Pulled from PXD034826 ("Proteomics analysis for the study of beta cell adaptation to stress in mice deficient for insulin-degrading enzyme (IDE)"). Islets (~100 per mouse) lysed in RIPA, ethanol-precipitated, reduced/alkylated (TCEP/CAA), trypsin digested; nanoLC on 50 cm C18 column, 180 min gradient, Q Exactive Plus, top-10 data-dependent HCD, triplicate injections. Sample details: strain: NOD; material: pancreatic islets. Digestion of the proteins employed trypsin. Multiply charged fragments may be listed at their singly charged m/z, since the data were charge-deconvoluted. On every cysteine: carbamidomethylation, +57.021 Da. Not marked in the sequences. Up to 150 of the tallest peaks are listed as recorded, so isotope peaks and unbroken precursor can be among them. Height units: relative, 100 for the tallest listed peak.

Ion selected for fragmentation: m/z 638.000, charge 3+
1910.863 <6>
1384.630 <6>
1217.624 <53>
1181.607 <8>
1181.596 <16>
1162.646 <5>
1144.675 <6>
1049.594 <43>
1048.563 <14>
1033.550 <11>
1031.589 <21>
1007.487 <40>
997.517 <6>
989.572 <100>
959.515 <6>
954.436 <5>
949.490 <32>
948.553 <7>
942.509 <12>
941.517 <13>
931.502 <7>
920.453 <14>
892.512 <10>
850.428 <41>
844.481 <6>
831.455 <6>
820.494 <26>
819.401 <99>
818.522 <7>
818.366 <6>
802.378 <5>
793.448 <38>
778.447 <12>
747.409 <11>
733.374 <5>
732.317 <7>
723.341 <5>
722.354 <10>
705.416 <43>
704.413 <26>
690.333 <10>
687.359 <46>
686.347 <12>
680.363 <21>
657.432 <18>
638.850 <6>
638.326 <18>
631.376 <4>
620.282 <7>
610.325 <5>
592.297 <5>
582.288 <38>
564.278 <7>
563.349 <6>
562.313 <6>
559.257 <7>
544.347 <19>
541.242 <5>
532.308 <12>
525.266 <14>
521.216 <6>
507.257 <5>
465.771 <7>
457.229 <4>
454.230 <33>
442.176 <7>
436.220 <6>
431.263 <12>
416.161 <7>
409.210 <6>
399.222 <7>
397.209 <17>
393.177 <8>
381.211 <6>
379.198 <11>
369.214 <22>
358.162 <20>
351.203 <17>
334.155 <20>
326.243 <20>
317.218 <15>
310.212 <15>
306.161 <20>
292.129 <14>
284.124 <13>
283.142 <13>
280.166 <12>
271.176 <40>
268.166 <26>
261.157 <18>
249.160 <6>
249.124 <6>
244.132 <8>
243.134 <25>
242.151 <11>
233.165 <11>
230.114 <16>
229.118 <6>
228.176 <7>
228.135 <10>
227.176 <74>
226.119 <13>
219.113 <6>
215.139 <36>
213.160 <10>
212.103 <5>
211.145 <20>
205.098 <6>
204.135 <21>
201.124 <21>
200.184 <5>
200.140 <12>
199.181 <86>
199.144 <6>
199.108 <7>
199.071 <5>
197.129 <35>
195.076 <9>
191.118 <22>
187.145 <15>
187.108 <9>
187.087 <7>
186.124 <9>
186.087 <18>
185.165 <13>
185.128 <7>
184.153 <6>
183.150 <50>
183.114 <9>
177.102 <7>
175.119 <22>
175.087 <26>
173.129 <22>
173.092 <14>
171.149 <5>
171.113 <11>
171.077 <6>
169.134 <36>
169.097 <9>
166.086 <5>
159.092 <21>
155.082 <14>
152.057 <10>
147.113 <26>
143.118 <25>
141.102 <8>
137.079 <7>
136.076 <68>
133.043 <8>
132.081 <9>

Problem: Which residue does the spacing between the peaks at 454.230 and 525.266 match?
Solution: The residue matching the gap of 71.036 is alanine (A), residue mass 71.037.

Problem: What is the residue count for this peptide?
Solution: Peptide length = 19 residues.

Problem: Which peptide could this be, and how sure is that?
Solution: [Gln->pyro-Glu]-QATLGAGLPISTPCTTVNK, 0.99

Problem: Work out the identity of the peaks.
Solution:
ion	m/z
y(7)	819.401
y(11)	1217.624
y(9)	1007.487
b(7)	582.288
b(5)	454.230
y(1)	147.113
a(4)	369.214
y(2)	261.157
b(4)	397.209
y(8)	920.453
b(6)	525.266
a(2)	155.082
b(3)	284.124
b(4)-18	379.198
y(6)	722.354
immonium C(cam)	133.043
y(2)-17	244.132
b(7)-18	564.278
y(5)	562.313
b(5)-18	436.220
b(6)-18	507.257
y(7)-17	802.378

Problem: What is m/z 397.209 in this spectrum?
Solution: That's b(4) at m/z 397.209, in other words the first 4 residues (QATL), charge 1+.

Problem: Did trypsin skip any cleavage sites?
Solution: None present.